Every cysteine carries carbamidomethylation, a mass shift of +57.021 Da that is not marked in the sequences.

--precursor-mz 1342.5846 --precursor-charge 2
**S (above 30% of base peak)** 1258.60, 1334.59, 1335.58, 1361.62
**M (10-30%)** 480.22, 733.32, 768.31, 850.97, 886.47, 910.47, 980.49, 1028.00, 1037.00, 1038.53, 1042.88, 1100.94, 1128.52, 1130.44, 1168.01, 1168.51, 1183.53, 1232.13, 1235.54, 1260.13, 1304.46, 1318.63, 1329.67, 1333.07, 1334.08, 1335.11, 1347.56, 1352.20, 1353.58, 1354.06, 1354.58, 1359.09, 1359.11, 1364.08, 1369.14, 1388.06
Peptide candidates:
1. DIHNCQYVACMNPTAGNFTIDSR, probability 60%
2. something else, probability 40%
Interpreted peaks: 480.22 is b4; 768.31 is b6; 980.49 is y9; 1334.08 is precursor-NH3²⁺; 1334.59 is precursor-NH3²⁺ 13C

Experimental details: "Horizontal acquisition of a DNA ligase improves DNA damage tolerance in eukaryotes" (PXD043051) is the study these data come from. The sample was taken from Adineta vaga. Sample conditions: material: whole animal soluble protein extract. The peptides come from proteins digested with trypsin. Measured on timsTOF Pro.